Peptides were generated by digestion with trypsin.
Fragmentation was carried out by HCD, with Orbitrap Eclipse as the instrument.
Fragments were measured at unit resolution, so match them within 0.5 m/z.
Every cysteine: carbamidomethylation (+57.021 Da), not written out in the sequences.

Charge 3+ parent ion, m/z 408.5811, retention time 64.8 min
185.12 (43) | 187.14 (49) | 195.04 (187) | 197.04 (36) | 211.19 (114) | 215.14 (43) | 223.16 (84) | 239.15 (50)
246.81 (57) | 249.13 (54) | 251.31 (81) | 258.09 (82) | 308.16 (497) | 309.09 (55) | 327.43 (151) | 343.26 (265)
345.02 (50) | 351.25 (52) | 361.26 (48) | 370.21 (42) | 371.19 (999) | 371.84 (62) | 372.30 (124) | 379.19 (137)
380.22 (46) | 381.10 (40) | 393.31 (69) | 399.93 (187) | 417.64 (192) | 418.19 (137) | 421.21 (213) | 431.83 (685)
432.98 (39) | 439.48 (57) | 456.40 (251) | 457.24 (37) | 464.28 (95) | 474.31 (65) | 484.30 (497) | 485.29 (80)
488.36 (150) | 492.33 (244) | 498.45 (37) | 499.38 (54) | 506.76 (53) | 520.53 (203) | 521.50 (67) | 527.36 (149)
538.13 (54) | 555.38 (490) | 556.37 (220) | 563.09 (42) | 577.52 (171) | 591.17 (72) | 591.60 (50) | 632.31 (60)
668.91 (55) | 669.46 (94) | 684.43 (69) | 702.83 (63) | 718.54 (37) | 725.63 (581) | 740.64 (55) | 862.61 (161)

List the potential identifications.
RTIIALGHLVM
Confidence: 99%

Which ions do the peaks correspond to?
* 249.13 = y2
* 258.09 = b2
* 343.26 = a3
* 371.19 = b3 or y7^2
* 431.83 = b8^2
* 456.40 = a4
* 488.36 = b9^2
* 499.38 = y4
* 555.38 = b5
* 669.46 = y6
* 725.63 = b7
* 740.64 = y7
* 862.61 = b8

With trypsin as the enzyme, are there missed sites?
1 found, after R1.

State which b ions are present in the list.
b2, b5, b7, b8 and b9.